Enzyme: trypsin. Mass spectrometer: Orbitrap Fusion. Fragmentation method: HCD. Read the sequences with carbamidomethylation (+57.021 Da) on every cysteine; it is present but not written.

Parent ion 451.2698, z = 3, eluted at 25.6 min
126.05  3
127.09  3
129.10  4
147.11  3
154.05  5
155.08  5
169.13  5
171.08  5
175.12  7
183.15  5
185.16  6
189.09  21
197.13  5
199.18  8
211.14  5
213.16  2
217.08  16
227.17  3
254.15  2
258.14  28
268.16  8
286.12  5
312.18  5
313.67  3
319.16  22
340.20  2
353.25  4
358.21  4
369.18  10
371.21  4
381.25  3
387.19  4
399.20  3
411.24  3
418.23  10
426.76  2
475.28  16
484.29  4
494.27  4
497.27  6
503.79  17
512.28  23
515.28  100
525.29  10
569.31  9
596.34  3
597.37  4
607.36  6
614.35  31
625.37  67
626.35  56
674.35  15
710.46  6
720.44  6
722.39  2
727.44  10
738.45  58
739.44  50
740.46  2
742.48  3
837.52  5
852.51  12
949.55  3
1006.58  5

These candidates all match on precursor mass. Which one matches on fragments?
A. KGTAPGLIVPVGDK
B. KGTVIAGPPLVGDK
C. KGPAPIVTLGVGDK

Answer: A
The number of matched b and y ions is 12 for A, 4 for B and 3 for C.

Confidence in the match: secure, 99%
Fragment ions: internal PG-CO 127.09; y1-H2O 129.10; y1 147.11; internal PG 155.08; internal VP-CO 169.13; internal IV-CO 185.16; internal VP 197.13; internal LI-CO 199.18; internal IV 213.16; internal LI 227.17; internal PVG 254.15; y5 2+ 258.14; internal PGL 268.16; y3 319.16; b4-H2O 340.20; b4 358.21; internal PVGD 369.18; internal PGLI 381.25; y4 418.23; b6-H2O 494.27; y5-H2O 497.27; b6 512.28; y5 515.28; y6-H2O 596.34; a7 597.37; b7-H2O 607.36; y6 614.35; b7 625.37; a8 710.46; b8-H2O 720.44; y7 727.44; b8 738.45; b9 837.52